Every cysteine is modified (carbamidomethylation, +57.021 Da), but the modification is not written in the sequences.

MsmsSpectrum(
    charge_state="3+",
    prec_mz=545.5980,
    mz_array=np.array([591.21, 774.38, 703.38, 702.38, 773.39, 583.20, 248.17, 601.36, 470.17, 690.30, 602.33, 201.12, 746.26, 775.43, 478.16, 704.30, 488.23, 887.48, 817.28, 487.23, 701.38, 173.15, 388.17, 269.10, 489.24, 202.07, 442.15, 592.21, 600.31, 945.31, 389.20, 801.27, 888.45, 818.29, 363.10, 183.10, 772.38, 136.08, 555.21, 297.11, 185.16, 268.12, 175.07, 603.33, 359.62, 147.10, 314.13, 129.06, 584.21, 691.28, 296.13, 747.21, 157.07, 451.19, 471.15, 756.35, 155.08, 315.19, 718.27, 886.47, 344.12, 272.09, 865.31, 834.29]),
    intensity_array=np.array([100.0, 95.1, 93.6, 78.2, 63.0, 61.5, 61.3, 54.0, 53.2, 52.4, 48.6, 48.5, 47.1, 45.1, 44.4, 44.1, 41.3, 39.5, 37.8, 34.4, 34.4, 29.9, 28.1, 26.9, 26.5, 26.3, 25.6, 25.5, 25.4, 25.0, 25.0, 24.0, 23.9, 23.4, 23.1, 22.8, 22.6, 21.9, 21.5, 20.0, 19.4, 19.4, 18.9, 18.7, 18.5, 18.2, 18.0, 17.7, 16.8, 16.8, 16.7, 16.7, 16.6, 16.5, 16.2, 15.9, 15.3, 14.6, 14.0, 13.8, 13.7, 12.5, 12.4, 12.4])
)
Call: SNMHIYAQVIDDTK
Confidence in the match: 99%
Alternatives: nothing close
PTMs: none; Formula: C70H111N19O24S; Theoretical neutral mass: 1633.7770 Da; Share of listed intensity explained: 40%; Bond coverage: 10 of 13; Source protein: Large ribosomal subunit protein uL18 (rplR, Q110C2); Protein's organism: Trichodesmium erythraeum; Observed mass: 1633.772 Da; Residues the ladder does not order: N2-H4, I5-Y6
Peaks accounted for: [(591.21, "y5"), (774.38, "y13²⁺"), (583.20, "b5 or y10²⁺"), (248.17, "y2"), (470.17, "b4"), (690.30, "y6"), (746.26, "b6"), (478.16, "y4"), (817.28, "b7"), (442.15, "a4"), (592.21, "y5 M+1"), (945.31, "b8"), (363.10, "y3"), (136.08, "immonium Y"), (555.21, "a5"), (147.10, "y1"), (129.06, "y1-H2O"), (691.28, "y6 M+1"), (296.13, "y5²⁺"), (747.21, "b6 M+1"), (471.15, "b4 M+1"), (718.27, "a6")]

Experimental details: Sampled organism(s): Trichodesmium erythraeum IMS101. The sample was digested using trypsin. The experiment used Orbitrap Fusion as its mass spectrometer. Fragment m/z values are accurate only to about 0.5.